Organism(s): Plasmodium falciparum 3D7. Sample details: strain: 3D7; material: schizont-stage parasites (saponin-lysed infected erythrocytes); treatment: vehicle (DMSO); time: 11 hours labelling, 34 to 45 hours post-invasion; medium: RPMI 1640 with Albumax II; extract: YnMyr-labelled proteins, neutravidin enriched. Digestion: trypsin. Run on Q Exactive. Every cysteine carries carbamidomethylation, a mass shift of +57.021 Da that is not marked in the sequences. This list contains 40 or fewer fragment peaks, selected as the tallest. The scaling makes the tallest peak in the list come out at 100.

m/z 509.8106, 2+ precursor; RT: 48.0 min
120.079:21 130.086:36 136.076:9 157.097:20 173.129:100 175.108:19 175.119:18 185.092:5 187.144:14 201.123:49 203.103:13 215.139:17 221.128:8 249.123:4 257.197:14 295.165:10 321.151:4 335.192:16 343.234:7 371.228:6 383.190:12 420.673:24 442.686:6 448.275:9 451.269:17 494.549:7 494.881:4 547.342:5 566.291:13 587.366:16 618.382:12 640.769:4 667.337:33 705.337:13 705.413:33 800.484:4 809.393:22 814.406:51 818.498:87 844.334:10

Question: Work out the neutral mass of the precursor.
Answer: Multiplying (m/z − 1.00728) by 2 gives a neutral mass of 1017.607 Da.

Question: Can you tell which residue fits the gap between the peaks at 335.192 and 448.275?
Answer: Peak-to-peak difference 113.083; matches leucine or isoleucine (L/I), residue mass 113.084.

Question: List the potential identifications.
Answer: TVLSAVISTK [0.99]

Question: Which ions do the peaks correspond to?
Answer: [(130.086, "y1-17"), (173.129, "a2"), (201.123, "b2"), (335.192, "y3"), (371.228, "int. VLSA"), (448.275, "y4"), (547.342, "y5"), (618.382, "y6"), (705.413, "y7"), (800.484, "y8-18"), (818.498, "y8")]
Likely also present: TTFTDLYR, 2+, precursor 508.76. Ions: y1 175.119, b2 203.103, y3 451.269, y4 566.291, y5 667.337, y6 814.406